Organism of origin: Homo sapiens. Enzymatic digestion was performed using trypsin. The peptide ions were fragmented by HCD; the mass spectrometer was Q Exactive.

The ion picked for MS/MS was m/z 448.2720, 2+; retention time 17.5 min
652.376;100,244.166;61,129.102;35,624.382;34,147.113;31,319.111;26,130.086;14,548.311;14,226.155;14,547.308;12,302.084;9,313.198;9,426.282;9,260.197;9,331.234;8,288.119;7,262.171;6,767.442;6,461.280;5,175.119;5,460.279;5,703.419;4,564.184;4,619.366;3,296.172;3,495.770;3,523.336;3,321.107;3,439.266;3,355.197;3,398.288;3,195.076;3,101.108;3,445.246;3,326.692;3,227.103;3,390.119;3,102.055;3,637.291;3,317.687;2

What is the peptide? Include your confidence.
GVRLPEPK (very strong)

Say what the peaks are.
y1 +K	147.11
y2 +P	244.17
b3 +GVR	313.20
b4 +L	426.28
b5 +P	523.34
b5²⁺	262.17
b6 +E	652.38
b6²⁺	326.69
y1-NH3	130.09
y2-H2O	226.16
y3-H2O	355.20
b3-NH3	296.17
b6-H2O²⁺	317.69
a2	129.10
a4	398.29
a6	624.38
precursor-H2O²⁺	439.27
internal-PE	227.10
imm(K)	101.11
imm(E)	102.06

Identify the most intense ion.
Peak at m/z 652.376, assigned b6: the first 6 residues (GVRLPE), charge 1+.

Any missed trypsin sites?
Missed after R3; count 1.

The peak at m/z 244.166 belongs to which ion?
That's y2 at m/z 244.166, in other words the last 2 residues (PK), charge 1+.

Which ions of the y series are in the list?
y1 and y2.